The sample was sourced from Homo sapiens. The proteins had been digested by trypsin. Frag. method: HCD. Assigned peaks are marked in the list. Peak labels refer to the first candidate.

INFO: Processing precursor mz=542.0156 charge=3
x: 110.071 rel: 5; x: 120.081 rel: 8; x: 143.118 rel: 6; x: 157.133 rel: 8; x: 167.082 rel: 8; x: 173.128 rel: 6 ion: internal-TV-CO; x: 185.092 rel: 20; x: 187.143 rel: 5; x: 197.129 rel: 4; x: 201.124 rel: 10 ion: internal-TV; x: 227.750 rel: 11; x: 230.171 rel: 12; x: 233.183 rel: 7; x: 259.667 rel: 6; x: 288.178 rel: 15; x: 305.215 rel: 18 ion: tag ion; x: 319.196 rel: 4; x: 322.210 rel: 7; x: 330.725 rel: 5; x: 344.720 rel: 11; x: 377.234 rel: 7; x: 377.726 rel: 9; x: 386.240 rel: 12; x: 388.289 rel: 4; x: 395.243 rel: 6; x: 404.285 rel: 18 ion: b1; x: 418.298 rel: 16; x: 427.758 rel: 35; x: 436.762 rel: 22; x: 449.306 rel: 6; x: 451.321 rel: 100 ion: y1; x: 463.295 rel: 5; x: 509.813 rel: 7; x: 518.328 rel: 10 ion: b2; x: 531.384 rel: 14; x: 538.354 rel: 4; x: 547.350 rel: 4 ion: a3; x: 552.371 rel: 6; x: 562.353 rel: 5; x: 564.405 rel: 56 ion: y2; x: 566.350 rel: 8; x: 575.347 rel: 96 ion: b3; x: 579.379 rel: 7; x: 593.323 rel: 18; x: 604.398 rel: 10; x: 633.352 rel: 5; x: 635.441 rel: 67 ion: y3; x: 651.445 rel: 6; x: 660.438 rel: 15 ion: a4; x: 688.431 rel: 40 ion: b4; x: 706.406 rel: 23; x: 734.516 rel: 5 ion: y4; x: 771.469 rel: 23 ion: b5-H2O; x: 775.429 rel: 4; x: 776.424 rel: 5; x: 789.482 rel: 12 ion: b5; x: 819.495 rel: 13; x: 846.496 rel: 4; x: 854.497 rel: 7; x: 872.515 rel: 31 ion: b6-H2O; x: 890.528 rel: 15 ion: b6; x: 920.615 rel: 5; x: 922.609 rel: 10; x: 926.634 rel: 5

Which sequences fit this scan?
(tmtpro)-VNGLTTVALK(tmtpro)
Certainty: high

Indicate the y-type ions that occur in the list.
y1, y2, y3 and y4.

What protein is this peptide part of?
Transcriptional repressor p66-alpha (GATAD2A, Q86YP4), residues 117 to 126.